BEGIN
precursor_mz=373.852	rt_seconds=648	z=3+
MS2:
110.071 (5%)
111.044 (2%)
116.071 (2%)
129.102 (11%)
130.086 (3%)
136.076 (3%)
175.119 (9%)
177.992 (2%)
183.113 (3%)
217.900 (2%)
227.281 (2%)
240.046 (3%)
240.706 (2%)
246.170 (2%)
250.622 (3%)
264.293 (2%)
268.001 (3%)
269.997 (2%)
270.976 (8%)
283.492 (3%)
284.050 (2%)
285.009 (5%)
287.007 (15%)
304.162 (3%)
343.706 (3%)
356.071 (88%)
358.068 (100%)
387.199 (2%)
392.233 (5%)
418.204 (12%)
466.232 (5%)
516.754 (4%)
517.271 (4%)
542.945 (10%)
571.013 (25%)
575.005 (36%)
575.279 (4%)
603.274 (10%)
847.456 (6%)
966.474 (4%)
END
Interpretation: STREEVNER - 0.90
Elemental formula: C43H74N16O19
Calculated mass: 1118.5316 Da
Bonds covered: 6 of 8
Protein match: Putative Polycomb group protein ASXL2 (ASXL2, Q76L83)
Protein positions: 1002-1010
Taxon: Homo sapiens
Peak identities: 418.204 [y3] | 603.274 [b5] | 175.119 [y1] | 466.232 [y7^2] | 517.271 [y4] | 575.279 [a5] | 516.754 [y8^2] | 304.162 [y2] | 250.622 [y4-NH3^2]

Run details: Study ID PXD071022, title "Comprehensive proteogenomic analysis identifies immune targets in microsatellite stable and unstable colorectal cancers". This sample is of Homo sapiens origin. Recorded for this sample: material: primary tumor tissue (colon); clinical group: colorectal adenocarcinoma; extract: HLA class I peptides (W6/32 immunoprecipitation). Protease digestion: not performed. The instrument used was Orbitrap Ascend.